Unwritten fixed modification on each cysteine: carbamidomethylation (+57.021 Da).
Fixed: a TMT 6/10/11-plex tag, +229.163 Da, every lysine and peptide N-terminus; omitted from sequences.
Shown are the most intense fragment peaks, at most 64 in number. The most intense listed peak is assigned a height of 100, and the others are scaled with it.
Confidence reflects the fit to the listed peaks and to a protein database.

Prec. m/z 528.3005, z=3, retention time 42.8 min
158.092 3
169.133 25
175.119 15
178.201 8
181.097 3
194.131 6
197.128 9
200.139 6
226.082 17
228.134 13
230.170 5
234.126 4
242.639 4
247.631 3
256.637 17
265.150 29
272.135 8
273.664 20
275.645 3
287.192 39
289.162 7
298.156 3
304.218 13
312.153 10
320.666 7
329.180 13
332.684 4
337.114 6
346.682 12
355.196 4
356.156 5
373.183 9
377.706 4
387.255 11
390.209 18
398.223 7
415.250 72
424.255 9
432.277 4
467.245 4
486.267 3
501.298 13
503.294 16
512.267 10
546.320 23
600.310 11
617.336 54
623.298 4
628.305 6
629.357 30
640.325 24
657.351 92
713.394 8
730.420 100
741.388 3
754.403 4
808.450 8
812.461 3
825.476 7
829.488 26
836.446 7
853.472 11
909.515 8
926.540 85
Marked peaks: 175.12 is y1, 289.16 is y2, 390.21 is y3, 503.29 is y4, 617.34 is y5, 730.42 is y6, 829.49 is y7, 926.54 is y8, 287.19 is b1, 415.25 is b2, 657.35 is b4, 754.40 is b5, 853.47 is b6, 158.09 is y1-NH3, 272.14 is y2-NH3, 373.18 is y3-NH3, 486.27 is y4-NH3, 600.31 is y5-NH3, 713.39 is y6-NH3, 812.46 is y7-NH3, 909.52 is y8-NH3, 398.22 is b2-NH3, 512.27 is b3-NH3, 640.33 is b4-NH3, 836.45 is b6-NH3, 387.26 is a2, 501.30 is a3, 629.36 is a4, 825.48 is a6, 169.13 is internal-PV-CO, 197.13 is internal-PV, 200.14 is internal-LN-CO, 228.13 is internal-LN, 329.18 is internal-NIT, 424.26 is internal-PVLN, 230.17 is intact tag
Top candidate: GQNQPVLNITNR [99%]
Mods: only the fixed ones; Monoisotopic mass: 1581.8790 Da; Mass error: +0.4 ppm; Explained intensity: 77%; Backbone bonds with an ion: 10 of 11; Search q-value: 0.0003; Protein match: Carbamoyl-phosphate synthase [ammonia], mitochondrial (Cps1, Q8C196); Location: 317-328; Protein's organism: Mus musculus; Order not shown by the fragments: N3-Q4

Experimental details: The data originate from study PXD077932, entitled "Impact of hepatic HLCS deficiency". The biological material was derived from Mus musculus. Sample conditions: run type: fraction series; material: liver; genotype: Hlcs floxed; time: 24 h fasted; tmt mix: eGFP-injected control and iCre-injected Hlcs liver knockout; fraction: 15. Cleavage enzyme: trypsin. Run on Orbitrap Fusion Lumos, fragmented with HCD.